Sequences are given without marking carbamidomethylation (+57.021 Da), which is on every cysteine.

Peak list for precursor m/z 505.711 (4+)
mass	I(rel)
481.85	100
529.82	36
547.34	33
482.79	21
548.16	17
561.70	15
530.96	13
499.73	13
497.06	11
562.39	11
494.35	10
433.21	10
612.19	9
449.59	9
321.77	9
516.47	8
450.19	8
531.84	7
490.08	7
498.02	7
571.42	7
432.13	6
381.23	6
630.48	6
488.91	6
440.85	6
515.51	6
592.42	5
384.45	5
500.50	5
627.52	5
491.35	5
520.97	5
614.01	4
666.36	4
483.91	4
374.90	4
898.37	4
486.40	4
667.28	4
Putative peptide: WGHPCEMCPAQPHPCR
Probability correct: 99%
Alternatives: nothing close
Mods: only the fixed ones
Calculated monoisotopic mass: 2018.8120 Da
Intensity explained: 55%
Bonds covered: 9 of 15
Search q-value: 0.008
Protein: Fibrillin-1 (FBN1, P35555)
Position in protein: 217-232
Measured neutral mass: 2018.815 Da
Cleavage: one end was not made by the enzyme
Order taken from the database: G2-H3, P4-E6, P12-H13, P14-R16
Assignments:
481.85,y8^2
529.82,b8^2
547.34,y13^3
561.70,y9^2
433.21,y7^2
612.19,y15^3
449.59,b7^2
321.77,y8^3
432.13,y3
381.23,b3
627.52,y10^2
614.01,b10^2
666.36,y5
898.37,b7

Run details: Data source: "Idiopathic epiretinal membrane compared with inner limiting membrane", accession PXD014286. Sample from Homo sapiens. The study compares the proteome of epiretinal membranes from patients with idiopathic epiretinal membrane against the inner limiting membrane from patients with idiopathic macular hole, using label-free nLC-MS/MS. Experimental condition: material: epiretinal membrane; clinical group: idiopathic epiretinal membrane. Digestion of the proteins employed trypsin. Recorded with CID fragmentation (instrument: Orbitrap Fusion). Fragment masses are of low resolution, good to about 0.5 m/z.